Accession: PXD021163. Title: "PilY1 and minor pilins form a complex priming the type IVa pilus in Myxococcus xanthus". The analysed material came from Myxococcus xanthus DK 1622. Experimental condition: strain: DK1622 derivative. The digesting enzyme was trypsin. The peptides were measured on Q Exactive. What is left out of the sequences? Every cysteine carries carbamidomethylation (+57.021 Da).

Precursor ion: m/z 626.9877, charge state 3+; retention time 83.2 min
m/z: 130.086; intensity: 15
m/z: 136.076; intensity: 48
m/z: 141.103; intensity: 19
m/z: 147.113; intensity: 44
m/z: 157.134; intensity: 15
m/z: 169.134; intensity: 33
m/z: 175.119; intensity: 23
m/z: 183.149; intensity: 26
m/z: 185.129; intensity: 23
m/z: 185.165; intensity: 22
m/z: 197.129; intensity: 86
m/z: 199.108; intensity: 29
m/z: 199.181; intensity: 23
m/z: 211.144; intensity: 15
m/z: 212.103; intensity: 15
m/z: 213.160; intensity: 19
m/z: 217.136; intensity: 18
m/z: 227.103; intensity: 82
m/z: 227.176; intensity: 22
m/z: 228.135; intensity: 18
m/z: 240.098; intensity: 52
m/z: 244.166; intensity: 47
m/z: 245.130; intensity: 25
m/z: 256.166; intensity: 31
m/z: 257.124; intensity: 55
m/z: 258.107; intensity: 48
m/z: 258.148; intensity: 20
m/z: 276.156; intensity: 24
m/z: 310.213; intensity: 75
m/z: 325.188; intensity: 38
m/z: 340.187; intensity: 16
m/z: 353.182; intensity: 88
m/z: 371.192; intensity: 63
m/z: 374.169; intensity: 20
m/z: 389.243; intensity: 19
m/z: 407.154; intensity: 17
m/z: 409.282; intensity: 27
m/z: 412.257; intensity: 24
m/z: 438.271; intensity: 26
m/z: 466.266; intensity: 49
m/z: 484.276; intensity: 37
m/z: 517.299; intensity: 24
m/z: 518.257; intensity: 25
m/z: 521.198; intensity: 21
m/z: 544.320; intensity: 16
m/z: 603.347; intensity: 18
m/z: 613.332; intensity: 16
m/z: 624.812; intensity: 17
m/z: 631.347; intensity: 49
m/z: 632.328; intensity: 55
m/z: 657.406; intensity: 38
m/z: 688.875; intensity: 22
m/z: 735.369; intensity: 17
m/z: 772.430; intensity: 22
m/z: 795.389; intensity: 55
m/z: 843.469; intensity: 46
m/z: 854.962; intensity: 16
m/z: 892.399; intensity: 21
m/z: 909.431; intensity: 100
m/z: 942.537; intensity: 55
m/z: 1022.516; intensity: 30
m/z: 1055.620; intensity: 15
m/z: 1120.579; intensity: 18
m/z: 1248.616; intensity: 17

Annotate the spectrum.
y1 at 147.113, y2 at 276.156, y3 at 389.243, y4 at 517.299, y5 at 632.328, y6 at 795.389, y7 at 909.431, y8 at 1022.516, y10 at 1248.616, y10²⁺ at 624.812, b2 at 258.107, b3 at 371.192, b4 at 484.276, b5 at 631.347, y1-NH3 at 130.086, y2-H2O at 258.148, y7-NH3 at 892.399, b2-H2O at 240.098, b3-H2O at 353.182, b4-H2O at 466.266, b5-H2O at 613.332, a5 at 603.347, int PE-CO at 199.108, int II-CO at 199.181, int FP-CO at 217.136, int PE at 227.103, int II at 227.176, int IN at 228.135, int FP at 245.130, int PEI at 340.187, int FPE at 374.169, int YDQ at 407.154, int NYDQ at 521.198, imm Y at 136.076

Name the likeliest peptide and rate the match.
EQIIFPEINYDQIEK
Certainty: very high
Other candidates: none

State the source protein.
Large ribosomal subunit protein uL5 (rplE, Q1D763), residues 129 to 143.

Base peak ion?
It is y7 at m/z 909.431: the last 7 residues (NYDQIEK), charge 1+.

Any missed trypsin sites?
No missed sites.

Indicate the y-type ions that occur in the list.
y1, y2, y3, y4, y5, y6, y7, y8 and y10.